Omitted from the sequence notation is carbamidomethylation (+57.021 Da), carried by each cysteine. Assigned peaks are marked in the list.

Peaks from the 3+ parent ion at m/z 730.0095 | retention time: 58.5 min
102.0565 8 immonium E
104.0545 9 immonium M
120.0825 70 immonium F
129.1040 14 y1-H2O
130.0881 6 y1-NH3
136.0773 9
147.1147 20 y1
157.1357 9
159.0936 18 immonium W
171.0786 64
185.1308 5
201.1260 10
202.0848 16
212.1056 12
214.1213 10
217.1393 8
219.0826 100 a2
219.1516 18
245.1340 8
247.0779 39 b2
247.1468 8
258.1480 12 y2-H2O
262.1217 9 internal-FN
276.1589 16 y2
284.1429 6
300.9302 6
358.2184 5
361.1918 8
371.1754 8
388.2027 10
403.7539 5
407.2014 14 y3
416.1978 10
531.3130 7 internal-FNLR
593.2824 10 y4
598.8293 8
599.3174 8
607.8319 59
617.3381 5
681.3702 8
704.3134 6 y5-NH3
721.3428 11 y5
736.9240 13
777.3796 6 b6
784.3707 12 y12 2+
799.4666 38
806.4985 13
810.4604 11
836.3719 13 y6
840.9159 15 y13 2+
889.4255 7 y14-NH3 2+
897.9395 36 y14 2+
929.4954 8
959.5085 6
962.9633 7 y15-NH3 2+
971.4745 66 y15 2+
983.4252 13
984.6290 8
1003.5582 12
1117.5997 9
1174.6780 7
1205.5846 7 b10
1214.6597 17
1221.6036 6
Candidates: {"DMFNLRPTTEFDQWMEK": 0.99}
Modified residues: none
Formula: C97H142N24O30S2
Calculated mass: 2186.9765 Da
Precursor error: +13.8 ppm
Share of listed intensity explained: 53%
Cleavages seen: 12 of 16
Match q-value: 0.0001
Protein: Ethanolamine ammonia-lyase large subunit (eutB, A0AAW9JR96)
Protein positions: 417-433
Protein's organism: Carnobacterium maltaromaticum
Observed mass: 2187.007 Da
Residues the ladder does not order: D1-M2, P7-E10
Apparently also in the isolation window: VFPNGFPAELLEK, 2+, precursor 730.90. Ions: b2 247.1468, y7 799.4666, y9 1003.5582, y10 1117.5997, y11 1214.6597

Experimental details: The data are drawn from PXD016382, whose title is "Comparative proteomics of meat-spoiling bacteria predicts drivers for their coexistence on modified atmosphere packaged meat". enzyme=trypsin. Recorded with HCD fragmentation (instrument: Q Exactive HF-X).